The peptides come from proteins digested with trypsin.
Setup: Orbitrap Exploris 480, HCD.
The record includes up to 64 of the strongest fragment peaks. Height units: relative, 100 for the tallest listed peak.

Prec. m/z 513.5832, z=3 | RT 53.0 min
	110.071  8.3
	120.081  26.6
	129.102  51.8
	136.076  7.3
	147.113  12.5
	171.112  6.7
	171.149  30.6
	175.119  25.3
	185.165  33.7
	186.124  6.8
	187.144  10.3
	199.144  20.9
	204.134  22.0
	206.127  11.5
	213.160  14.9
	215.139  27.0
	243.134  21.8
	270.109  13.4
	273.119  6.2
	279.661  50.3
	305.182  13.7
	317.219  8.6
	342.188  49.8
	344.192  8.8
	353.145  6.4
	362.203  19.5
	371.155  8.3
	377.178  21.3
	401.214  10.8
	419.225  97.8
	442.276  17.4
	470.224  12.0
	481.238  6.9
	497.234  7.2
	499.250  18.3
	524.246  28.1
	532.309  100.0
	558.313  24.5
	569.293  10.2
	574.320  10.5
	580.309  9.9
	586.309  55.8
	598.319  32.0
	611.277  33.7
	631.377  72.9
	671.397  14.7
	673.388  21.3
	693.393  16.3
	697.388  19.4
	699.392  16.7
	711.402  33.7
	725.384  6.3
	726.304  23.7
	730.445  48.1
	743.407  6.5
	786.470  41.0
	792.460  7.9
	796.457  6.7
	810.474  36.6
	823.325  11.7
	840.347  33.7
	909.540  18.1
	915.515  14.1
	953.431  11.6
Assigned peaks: {"175.119": "y1 +R", "377.178": "y3 +SD", "524.246": "y4 +F", "611.277": "y5 +S", "726.304": "y6 +D", "840.347": "y7 +N", "953.431": "y8 +I", "342.188": "b3 +ARN", "586.309": "b5 +PF", "699.392": "b6 +I", "273.119": "y2-NH3", "823.325": "y7-NH3", "499.250": "b9-H2O++", "558.313": "a5", "671.397": "a6", "120.081": "Imm-F"}
Candidate sequences:
1) ARNPFINDSFSDR - 0.99
Mods: none
Molecular formula: C66H99N21O22
Backbone bonds with an ion: 8 of 12
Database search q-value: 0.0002
Apparently also in the isolation window: LVKPGDTVVVIGGTGK (3+, m/z 513.97): y1 147.113, y2 204.134, b2 213.160, y3 305.182, y4 362.203, y5 419.225, y6 532.309, y7 631.377, b7 711.402, y8 730.445, b8 810.474, b9 909.540